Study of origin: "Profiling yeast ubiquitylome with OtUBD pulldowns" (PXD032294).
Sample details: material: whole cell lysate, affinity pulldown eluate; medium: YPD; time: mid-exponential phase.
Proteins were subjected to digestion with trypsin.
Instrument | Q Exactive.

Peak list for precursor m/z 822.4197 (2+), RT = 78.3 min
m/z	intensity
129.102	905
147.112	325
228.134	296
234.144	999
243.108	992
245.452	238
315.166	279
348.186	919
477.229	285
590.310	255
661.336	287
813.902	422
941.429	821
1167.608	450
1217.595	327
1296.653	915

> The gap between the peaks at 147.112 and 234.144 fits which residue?
Observed 87.032, residue mass 87.032, matched to serine (S).

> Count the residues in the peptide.
A total of 14 residues.

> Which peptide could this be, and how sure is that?
NQANIERDILENSK
Posterior probability: 99%

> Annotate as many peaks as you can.
234.144 = y2 | 243.108 = b2 | 348.186 = y3 | 1296.653 = b11 | 129.102 = y1-H2O | 941.429 = b8 | 1167.608 = b10 | 813.902 = parent-NH3++ | 147.112 = y1 | 228.134 = NI internal | 477.229 = y4 | 590.310 = y5

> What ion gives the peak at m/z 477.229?
The peak at m/z 477.229 belongs to y4, i.e. the last 4 residues (ENSK), charge 1+.

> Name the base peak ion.
m/z 234.144 represents y2, namely the last 2 residues (SK), charge 1+.